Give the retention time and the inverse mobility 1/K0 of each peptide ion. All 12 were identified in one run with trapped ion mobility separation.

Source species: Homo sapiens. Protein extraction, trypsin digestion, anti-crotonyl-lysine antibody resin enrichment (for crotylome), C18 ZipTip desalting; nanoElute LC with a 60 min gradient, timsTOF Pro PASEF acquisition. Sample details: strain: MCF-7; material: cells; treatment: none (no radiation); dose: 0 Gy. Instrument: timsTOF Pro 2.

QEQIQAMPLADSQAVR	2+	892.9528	34.9	1.102
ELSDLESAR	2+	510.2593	22.2	0.836
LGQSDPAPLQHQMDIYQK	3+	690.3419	31.1	0.883
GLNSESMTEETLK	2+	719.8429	27.1	0.979
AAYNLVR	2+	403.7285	22.5	0.783
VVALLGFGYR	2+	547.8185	49.9	0.894
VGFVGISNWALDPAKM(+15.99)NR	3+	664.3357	51.1	0.928
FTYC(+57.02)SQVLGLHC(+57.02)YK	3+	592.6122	35.2	0.877
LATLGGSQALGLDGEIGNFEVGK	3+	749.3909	52.3	1.032
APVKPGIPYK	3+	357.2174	20.0	0.770
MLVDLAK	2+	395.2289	32.9	0.760
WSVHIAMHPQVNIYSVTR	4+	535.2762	41.2	0.869